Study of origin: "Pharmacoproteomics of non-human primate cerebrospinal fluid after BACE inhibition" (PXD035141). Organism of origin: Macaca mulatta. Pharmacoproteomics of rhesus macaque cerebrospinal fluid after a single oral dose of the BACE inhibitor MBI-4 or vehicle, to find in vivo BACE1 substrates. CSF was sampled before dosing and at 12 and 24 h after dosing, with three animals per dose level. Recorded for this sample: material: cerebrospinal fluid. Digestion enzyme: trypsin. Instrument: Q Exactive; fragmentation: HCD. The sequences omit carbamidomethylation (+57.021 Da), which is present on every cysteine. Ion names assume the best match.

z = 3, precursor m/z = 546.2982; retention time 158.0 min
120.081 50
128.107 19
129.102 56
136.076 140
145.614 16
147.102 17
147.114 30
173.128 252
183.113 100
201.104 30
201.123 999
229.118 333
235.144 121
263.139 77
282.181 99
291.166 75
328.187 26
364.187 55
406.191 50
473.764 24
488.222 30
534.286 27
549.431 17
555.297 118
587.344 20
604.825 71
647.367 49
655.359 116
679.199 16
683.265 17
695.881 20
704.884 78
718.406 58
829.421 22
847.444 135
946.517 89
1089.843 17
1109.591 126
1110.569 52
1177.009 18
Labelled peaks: {"y1": 147.11, "y3": 291.17, "y4": 406.19, "y5": 534.29, "y6": 647.37, "y7": 718.41, "y8": 847.44, "y9": 946.52, "y9^2": 473.76, "y10": 1109.59, "y10^2": 555.30, "y11^2": 604.83, "y12^2": 655.36, "y13^2": 704.88, "b2": 229.12, "b3": 328.19, "y1-H2O": 129.10, "y13-H2O^2": 695.88, "a2": 201.12, "VY-CO internal": 235.14, "VY internal": 263.14, "TVY internal": 364.19, "Imm-Y": 136.08}
Candidate: DLVTVYVEALKDSGK (prob. 0.99)
Molecular formula: C73H121N17O25; Precursor error: +0.5 ppm; Share of listed intensity explained: 78%; Bond coverage: 12 of 14; Protein: Apolipoprotein A-I (APOA1, F7FQM7); Neutral mass: 1635.873 Da; Residues whose order the peaks leave open: D1-L2, S13-G14